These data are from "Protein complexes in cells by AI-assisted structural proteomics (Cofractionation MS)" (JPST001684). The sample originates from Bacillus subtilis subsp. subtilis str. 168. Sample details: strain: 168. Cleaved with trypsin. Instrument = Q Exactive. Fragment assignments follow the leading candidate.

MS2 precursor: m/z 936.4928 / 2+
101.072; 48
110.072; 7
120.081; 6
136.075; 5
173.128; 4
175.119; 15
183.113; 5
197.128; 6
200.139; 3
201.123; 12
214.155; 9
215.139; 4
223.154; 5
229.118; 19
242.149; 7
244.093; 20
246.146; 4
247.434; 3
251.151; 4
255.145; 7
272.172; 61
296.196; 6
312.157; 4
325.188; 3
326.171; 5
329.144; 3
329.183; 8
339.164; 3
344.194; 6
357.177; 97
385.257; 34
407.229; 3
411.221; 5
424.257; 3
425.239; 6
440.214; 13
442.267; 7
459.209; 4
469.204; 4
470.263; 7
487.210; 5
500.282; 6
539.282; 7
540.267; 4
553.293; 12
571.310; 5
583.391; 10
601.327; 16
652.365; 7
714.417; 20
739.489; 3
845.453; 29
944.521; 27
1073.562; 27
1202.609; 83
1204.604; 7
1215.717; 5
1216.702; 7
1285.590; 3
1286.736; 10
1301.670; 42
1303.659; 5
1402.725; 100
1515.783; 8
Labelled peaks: 175.12 = y1 +R, 272.17 = y2 +P, 385.26 = y3 +I, 500.28 = y4 +D, 601.33 = y5 +T, 714.42 = y6 +L, 845.45 = y7 +M, 944.52 = y8 +V, 1073.56 = y9 +E, 1202.61 = y10 +E, 1301.67 = y11 +V, 1402.73 = y12 +T, 229.12 = b2 +LD, 357.18 = b3 +Q, 470.26 = b4 +I, 571.31 = b5 +T, 255.15 = y2-NH3, 339.16 = b3-H2O, 553.29 = b5-H2O, 652.37 = b6-H2O, 201.12 = a2, 329.18 = a3, 442.27 = a4, 197.13 = IT-H2O internal, 214.16 = QI-CO internal, 215.14 = IT internal, 242.15 = QI internal, 244.09 = DQ internal, 326.17 = DIP internal, 459.21 = TVEE internal, 101.07 = imm Q
Best candidate: LDQITVEEVMLTDIPR
Assignment confidence: 0.99
Modified residues: none
Mass error: +0.0 ppm
Share of listed intensity explained: 81%
Bonds covered: 14 of 15
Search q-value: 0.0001
Protein: Cyclic di-AMP receptor B (darB, O31698)
Protein's organism: Bacillus subtilis
Measured neutral mass: 1870.971 Da
Order not fixed by the main ion series: L1-D2